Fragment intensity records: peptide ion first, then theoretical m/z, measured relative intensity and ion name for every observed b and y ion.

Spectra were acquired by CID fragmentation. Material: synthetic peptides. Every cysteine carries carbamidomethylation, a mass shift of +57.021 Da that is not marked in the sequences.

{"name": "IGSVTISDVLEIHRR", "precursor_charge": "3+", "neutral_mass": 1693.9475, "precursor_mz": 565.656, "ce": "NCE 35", "masses": [166.114, 171.113, 175.119, 258.145, 291.185, 331.220, 357.213, 412.248, 458.261, 461.783, 468.279, 519.296, 562.812, 571.345, 581.363, 619.354, 658.377, 669.878, 710.406, 719.412, 760.925, 762.928, 773.404, 791.439, 823.490, 872.472, 922.558, 985.556, 1037.585, 1124.617], "heights": [1, 2, 1, 3, 1, 1, 3, 6, 3, 8, 2, 6, 1, 1, 1, 24, 1, 100, 4, 27, 2, 74, 3, 87, 1, 1, 1, 1, 1, 1], "annotation": ["y2++", "b2", "y1", "b3", "y4++", "y2", "b4", "y6++", "b5", "y7++", "y3", "y8++", "y9++", "b6", "y4", "y10++", "b7", "y11++", "y5", "y12++", "b14++", "y13++", "b8", "y14++", "y6", "b9", "y7", "b10", "y8", "y9"]}

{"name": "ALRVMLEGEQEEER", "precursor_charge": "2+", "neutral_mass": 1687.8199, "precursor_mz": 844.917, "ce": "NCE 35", "masses": [304.162, 341.230, 407.236, 433.204, 438.688, 440.298, 500.268, 503.210, 562.247, 564.298, 571.338, 625.272, 684.423, 690.305, 693.340, 752.857, 757.861, 809.399, 813.465, 819.348, 870.487, 876.369, 999.529, 1005.412, 1118.496, 1127.588, 1249.536, 1256.630, 1348.605, 1385.673, 1514.716], "heights": [31, 14, 1, 17, 1, 6, 2, 2, 7, 2, 9, 2, 18, 29, 1, 15, 1, 17, 100, 8, 7, 90, 51, 26, 24, 11, 24, 32, 35, 57, 25], "annotation": ["y2", "b3", "b7++", "y3", "y7++", "b4", "b9++", "y8++", "y4", "b10++", "b5", "y10++", "b6", "y5", "b12++", "y12++", "b13++", "y13++", "b7", "y6", "b8", "y7", "b9", "y8", "y9", "b10", "y10", "b11", "y11", "b12", "b13"]}

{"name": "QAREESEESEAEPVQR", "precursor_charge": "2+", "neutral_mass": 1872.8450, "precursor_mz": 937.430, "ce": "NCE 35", "masses": [356.204, 402.246, 480.207, 485.247, 499.299, 588.244, 614.289, 628.341, 688.284, 699.378, 701.321, 759.831, 828.421, 830.364, 837.882, 850.374, 873.400, 915.453, 959.406, 1044.496, 1173.538, 1175.481, 1246.518, 1260.570, 1375.561, 1389.613, 1518.655, 1571.682, 1699.741], "heights": [40, 2, 4, 5, 100, 22, 16, 2, 6, 50, 2, 3, 22, 33, 20, 8, 62, 65, 23, 34, 4, 29, 7, 41, 76, 8, 13, 4, 16], "annotation": ["b3", "y3", "b8++", "b4", "y4", "b10++", "b5", "y5", "b12++", "y6", "b6", "y13++", "y7", "b7", "y14++", "b15++", "y15++", "y8", "b8", "y9", "y10", "b10", "b11", "y11", "b12", "y12", "y13", "b14", "b15"]}

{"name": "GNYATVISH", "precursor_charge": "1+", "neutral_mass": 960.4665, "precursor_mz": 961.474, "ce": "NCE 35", "masses": [335.135, 356.193, 406.172, 455.261, 507.220, 556.309, 606.288, 627.346, 719.372, 790.409, 806.404, 904.452], "heights": [10, 59, 22, 17, 14, 49, 76, 20, 64, 52, 100, 1], "annotation": ["b3", "y3", "b4", "y4", "b5", "y5", "b6", "y6", "b7", "y7", "b8", "y8"]}

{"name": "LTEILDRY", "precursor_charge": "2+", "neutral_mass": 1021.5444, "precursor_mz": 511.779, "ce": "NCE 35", "masses": [182.081, 215.139, 283.650, 338.182, 340.192, 344.182, 404.714, 421.243, 453.209, 455.237, 457.266, 566.293, 570.350, 679.377, 685.377, 808.420, 841.478, 909.468], "heights": [17, 35, 3, 15, 1, 25, 8, 22, 71, 8, 35, 96, 21, 55, 4, 100, 36, 10], "annotation": ["y1", "b2", "y4++", "y2", "y5++", "b3", "y6++", "b7++", "y3", "y7++", "b4", "y4", "b5", "y5", "b6", "y6", "b7", "y7"]}

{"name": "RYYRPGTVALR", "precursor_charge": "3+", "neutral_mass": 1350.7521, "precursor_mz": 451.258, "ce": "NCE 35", "masses": [175.119, 180.124, 229.658, 242.121, 288.203, 320.172, 357.219, 359.240, 368.698, 397.209, 435.269, 458.309, 483.235, 497.267, 516.801, 532.785, 559.356, 589.327, 598.333, 616.378, 639.336, 713.430, 736.389, 993.526, 1032.595, 1064.564], "heights": [34, 1, 2, 1, 5, 79, 11, 29, 1, 5, 5, 18, 24, 10, 34, 100, 15, 82, 83, 14, 9, 51, 1, 1, 1, 1], "annotation": ["y1", "y3++", "y4++", "b3++", "y2", "b2", "y7++", "y3", "b5++", "b6++", "y8++", "y4", "b3", "b8++", "y9++", "b9++", "y5", "b10++", "y10++", "y6", "b4", "y7", "b5", "b8", "y9", "b9"]}

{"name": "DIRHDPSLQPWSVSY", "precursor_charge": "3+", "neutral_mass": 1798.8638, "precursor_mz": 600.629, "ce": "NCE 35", "masses": [182.081, 193.113, 229.118, 261.643, 269.113, 319.156, 367.683, 368.182, 385.219, 411.199, 455.214, 467.741, 522.278, 531.770, 580.296, 637.305, 641.293, 673.336, 708.333, 716.852, 734.358, 738.346, 786.384, 809.902, 821.390, 866.404, 934.474, 979.488, 1062.533, 1066.520, 1159.585, 1163.573, 1345.665, 1432.697], "heights": [11, 1, 1, 1, 37, 2, 1, 2, 1, 1, 4, 3, 1, 26, 3, 3, 1, 14, 5, 10, 1, 21, 2, 100, 1, 1, 1, 1, 1, 1, 1, 1, 1, 1], "annotation": ["y1", "b3++", "b2", "b4++", "y2", "b5++", "b6++", "y3", "b3", "b7++", "y4", "b8++", "b4", "b9++", "b10++", "b5", "y5", "b11++", "y12++", "b12++", "b6", "y6", "y13++", "b14++", "b7", "y7", "b8", "y8", "b9", "y9", "b10", "y10", "b11", "b12"]}

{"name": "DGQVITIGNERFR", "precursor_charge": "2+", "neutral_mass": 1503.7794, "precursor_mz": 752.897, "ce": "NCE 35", "masses": [301.114, 322.187, 389.701, 400.183, 446.243, 478.288, 496.767, 513.267, 553.309, 592.307, 602.844, 607.331, 614.314, 666.873, 695.383, 721.374, 727.398, 778.395, 784.420, 891.480, 898.463, 992.527, 1027.505, 1105.611, 1183.607, 1204.680, 1330.675, 1332.738], "heights": [3, 2, 1, 3, 1, 5, 2, 1, 2, 1, 2, 1, 1, 1, 100, 1, 1, 3, 1, 1, 1, 3, 1, 2, 1, 1, 2, 1], "annotation": ["b3", "y2", "y6++", "b4", "y7++", "y3", "y8++", "b5", "y9++", "b11++", "y10++", "y4", "b6", "y11++", "y12++", "y5", "b7", "y6", "b8", "y7", "b9", "y8", "b10", "y9", "b11", "y10", "b12", "y11"]}

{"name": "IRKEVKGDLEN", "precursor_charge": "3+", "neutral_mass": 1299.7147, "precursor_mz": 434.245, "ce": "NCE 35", "masses": [133.061, 135.600, 262.103, 264.169, 270.192, 313.703, 338.169, 375.187, 377.750, 398.287, 406.261, 452.225, 463.775, 490.214, 516.272, 520.317, 527.330, 547.236, 584.838, 594.323, 626.398, 675.331, 754.493, 774.399, 926.542], "heights": [4, 1, 1, 1, 1, 1, 1, 1, 1, 1, 1, 1, 2, 1, 1, 7, 1, 1, 100, 1, 1, 1, 1, 1, 1], "annotation": ["y1", "b2++", "y2", "b4++", "b2", "b5++", "y6++", "y3", "b6++", "b3", "b7++", "y8++", "b8++", "y4", "y9++", "b9++", "b4", "y5", "b10++", "y10++", "b5", "y6", "b6", "y7", "b8"]}

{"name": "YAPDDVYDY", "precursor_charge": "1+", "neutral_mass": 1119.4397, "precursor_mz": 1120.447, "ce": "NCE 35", "masses": [332.160, 447.187, 460.171, 559.240, 562.214, 661.283, 674.267, 789.294, 824.346, 886.346, 939.373, 957.384], "heights": [1, 2, 1, 1, 6, 21, 1, 1, 14, 100, 21, 2], "annotation": ["b3", "b4", "y3", "y4", "b5", "b6", "y5", "y6", "b7", "y7", "b8", "y8"]}

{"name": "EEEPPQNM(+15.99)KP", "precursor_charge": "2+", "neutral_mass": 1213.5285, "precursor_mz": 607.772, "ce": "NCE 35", "masses": [244.166, 259.092, 388.135, 414.208, 478.729, 485.188, 505.244, 710.299, 730.355, 824.342, 827.408, 956.451, 971.378, 1099.472], "heights": [2, 2, 11, 100, 3, 5, 16, 5, 4, 1, 44, 2, 2, 4], "annotation": ["y2", "b2", "b3", "y7++", "y8++", "b4", "y4", "b6", "y6", "b7", "y7", "y8", "b8", "b9"]}